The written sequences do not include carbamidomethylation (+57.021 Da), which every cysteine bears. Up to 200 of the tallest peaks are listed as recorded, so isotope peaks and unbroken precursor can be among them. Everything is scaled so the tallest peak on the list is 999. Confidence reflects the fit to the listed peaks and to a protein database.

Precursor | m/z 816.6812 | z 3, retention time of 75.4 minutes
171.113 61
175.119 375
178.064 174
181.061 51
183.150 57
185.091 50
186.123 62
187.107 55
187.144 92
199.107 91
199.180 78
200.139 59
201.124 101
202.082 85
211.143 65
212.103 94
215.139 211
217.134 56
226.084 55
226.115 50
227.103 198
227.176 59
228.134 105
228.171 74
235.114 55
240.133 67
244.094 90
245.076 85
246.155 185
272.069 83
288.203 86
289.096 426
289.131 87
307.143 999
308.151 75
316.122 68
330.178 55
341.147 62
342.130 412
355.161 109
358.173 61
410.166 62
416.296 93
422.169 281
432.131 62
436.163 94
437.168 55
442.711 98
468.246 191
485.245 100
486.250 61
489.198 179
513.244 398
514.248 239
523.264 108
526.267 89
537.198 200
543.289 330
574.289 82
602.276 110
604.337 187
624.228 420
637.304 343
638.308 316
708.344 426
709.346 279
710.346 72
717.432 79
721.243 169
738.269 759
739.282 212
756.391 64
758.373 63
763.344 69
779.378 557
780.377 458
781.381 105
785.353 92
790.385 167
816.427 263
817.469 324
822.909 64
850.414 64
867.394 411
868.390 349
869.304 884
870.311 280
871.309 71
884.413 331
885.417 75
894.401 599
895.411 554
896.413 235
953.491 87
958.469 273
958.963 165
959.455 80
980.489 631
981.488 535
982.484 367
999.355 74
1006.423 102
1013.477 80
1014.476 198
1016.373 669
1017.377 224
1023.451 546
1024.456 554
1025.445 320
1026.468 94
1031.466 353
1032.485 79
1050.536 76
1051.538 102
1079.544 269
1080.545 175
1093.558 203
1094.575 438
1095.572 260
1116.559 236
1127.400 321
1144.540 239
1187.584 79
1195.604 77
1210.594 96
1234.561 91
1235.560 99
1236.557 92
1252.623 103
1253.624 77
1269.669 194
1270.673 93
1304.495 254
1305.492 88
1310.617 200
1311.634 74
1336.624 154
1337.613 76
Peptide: VKNSNPEDFLCQFMNSDDCK
Chance of being right: 99%
Lower-ranked matches: -
Chemical formula: C101H154N28O37S3; Calculated monoisotopic mass: 2447.0192 Da; Intensity explained: 35%; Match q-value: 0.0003
Ions assigned: 211.143 = b2-NH3; 228.171 = b2; 289.131 = y2-H2O; 307.143 = y2; 316.122 = internal-NSN; 330.178 = internal-KNS; 341.147 = internal-NPE; 342.130 = internal-PED; 422.169 = y3; 436.163 = internal-CQF; 437.168 = internal-CQF iso1; 442.711 = b8 2+; 489.198 = internal-PEDF; 526.267 = b5-NH3; 537.198 = y4; 543.289 = b5; 624.228 = y5; 721.243 = y6-NH3; 738.269 = y6; 867.394 = b8-NH3; 868.390 = b8-NH3 iso1; 869.304 = y7; 870.311 = y7 iso1; 871.309 = y7 iso2; 884.413 = b8; 885.417 = b8 iso1; 999.355 = y8-NH3; 1013.477 = b9-H2O; 1016.373 = y8; 1017.377 = y8 iso1; 1031.466 = b9; 1116.559 = a10; 1127.400 = y9-NH3; 1144.540 = b10; 1304.495 = y10; 1305.492 = y10 iso1

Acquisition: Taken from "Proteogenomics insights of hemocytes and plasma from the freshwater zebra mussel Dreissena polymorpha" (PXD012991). The analysed material came from Dreissena polymorpha. The peptides result from digestion with trypsin. The instrument used was Q Exactive.